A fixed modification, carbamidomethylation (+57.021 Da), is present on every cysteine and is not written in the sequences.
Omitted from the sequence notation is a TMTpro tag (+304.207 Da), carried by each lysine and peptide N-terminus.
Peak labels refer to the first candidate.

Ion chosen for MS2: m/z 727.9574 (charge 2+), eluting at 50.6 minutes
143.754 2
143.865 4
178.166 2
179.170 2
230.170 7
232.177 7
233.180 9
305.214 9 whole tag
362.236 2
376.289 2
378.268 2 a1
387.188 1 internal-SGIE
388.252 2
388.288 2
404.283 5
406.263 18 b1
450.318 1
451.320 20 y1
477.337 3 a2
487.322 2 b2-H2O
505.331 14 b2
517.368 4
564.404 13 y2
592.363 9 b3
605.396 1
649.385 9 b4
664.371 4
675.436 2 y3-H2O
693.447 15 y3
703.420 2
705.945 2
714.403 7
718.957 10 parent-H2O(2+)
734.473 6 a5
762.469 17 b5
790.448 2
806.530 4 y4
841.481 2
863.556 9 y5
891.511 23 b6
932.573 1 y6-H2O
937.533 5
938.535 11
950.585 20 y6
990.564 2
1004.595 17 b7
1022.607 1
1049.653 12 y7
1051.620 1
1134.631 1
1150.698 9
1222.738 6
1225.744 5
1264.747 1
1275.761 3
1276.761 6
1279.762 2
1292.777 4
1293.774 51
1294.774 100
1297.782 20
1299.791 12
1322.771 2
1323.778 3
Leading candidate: TVSGIELK
Confidence: very strong
Modifications: only the fixed ones
Formula: C53[13C]14H117N11[15N]4O19
Calculated monoisotopic mass: 1453.9001 Da
Cleavages seen: 7 of 7
Protein's organism: Mus musculus

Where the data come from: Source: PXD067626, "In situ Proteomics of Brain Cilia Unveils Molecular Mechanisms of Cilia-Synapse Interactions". In terms of species, the sample is from Mus musculus. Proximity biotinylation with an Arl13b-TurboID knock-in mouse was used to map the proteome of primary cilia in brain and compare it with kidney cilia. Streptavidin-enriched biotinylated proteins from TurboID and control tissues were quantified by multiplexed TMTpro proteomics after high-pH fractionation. Recorded for this sample: extract: streptavidin-enriched biotinylated proteins; fraction: fraction 7. Cleaved with trypsin. Fragmentation by HCD.